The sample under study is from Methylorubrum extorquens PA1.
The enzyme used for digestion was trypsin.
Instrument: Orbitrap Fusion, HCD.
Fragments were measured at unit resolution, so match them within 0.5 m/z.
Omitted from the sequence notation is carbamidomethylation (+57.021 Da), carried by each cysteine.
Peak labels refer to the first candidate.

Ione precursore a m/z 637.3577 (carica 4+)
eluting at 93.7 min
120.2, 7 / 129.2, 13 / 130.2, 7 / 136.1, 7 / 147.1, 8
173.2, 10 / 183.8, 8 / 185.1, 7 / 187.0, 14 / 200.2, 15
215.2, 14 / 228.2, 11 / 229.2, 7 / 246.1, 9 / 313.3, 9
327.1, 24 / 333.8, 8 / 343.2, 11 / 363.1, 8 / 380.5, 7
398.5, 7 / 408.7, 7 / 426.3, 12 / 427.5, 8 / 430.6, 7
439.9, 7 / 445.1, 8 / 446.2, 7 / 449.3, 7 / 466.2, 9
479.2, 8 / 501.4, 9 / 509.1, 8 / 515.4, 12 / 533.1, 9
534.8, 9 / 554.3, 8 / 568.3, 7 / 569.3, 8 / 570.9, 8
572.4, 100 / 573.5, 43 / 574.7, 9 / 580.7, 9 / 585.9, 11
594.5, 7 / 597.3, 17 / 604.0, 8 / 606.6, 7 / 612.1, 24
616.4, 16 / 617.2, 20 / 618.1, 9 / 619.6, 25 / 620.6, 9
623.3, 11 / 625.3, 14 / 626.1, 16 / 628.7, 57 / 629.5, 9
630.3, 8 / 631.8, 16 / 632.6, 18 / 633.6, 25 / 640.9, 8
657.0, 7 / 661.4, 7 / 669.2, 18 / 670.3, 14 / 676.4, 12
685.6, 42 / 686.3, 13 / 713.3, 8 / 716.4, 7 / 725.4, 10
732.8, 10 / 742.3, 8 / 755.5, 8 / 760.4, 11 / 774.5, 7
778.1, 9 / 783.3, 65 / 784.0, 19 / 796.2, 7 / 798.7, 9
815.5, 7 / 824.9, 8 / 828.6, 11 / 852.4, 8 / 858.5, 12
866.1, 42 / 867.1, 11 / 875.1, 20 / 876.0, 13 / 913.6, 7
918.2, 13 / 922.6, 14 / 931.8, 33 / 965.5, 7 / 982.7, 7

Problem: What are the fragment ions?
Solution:
y6: 572.4
b14++: 783.3
y6 13C: 573.5
b16-H2O++: 866.1
y7: 685.6
b17++: 931.8
b16++: 875.1
b12++: 669.2
b2: 215.2
y5: 515.4
b8: 858.5
y2-H2O: 228.2
b13++ or b7-H2O: 725.4
y8: 798.7
y2: 246.1
b5: 501.4
y1: 147.1
y10: 982.7

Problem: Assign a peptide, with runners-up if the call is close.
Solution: DVAKSEIDLDLHIDPSLIGGIVVK [99%]

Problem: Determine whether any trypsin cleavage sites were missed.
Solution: Yes: after K4 (1 in all).

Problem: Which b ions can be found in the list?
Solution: b2, b5, b8, b12, b14, b16 and b17.

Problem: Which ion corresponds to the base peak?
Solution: Assignment for m/z 572.4: y6, i.e. the last 6 residues (GGIVVK), charge 1+.